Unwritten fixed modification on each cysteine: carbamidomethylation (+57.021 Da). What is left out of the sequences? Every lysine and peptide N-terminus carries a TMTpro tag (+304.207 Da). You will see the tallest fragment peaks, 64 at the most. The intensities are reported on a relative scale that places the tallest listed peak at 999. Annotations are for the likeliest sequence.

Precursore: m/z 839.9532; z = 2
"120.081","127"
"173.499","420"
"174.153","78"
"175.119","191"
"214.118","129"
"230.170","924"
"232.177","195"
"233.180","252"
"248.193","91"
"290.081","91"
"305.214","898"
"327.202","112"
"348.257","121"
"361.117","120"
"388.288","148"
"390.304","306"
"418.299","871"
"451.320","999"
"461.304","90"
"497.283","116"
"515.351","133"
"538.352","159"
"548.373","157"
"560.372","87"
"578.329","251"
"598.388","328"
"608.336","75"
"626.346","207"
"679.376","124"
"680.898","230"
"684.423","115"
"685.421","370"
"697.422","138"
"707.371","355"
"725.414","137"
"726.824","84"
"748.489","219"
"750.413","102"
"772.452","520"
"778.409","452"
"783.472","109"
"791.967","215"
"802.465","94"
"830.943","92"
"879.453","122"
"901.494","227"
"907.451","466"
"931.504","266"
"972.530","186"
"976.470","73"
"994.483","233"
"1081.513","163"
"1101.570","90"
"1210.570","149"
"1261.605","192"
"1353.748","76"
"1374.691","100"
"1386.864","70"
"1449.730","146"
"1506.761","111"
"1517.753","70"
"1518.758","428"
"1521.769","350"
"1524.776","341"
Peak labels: 451.320 (y1 +K) | 598.388 (y2 +F) | 685.421 (y3 +S) | 772.452 (y4 +S) | 901.494 (y5 +E) | 972.530 (y6 +A) | 1101.570 (y7 +E) | 1261.605 (y8 +C) | 418.299 (b1 +L) | 578.329 (b2 +C) | 707.371 (b3 +E) | 778.409 (b4 +A) | 907.451 (b5 +E) | 994.483 (b6 +S) | 1081.513 (b7 +S) | 976.470 (b6-H2O) | 1210.570 (b8-H2O) | 390.304 (a1) | 679.376 (a3) | 750.413 (a4) | 879.453 (a5) | 830.943 (precursor-H2O 2+) | 290.081 (CE internal) | 361.117 (CEA internal) | 120.081 (Imm-F) | 305.214 (cleaved tag)
Sequence: LCEAESSFK (99%)
Modifications: only the fixed ones
Formula: C61[13C]14H121N13[15N]4O23S
Precursor mass error: +1.5 ppm
Matched intensity: 53%
Observed mass: 1677.892 Da

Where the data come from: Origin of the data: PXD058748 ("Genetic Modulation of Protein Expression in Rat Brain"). The sample originates from Rattus norvegicus. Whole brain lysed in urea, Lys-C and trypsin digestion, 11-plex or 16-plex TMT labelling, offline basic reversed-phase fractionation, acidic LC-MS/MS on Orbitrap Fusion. The sample: material: whole brain. The proteins were cleaved with trypsin. MS2 spectra: HCD, acquired on Orbitrap Fusion.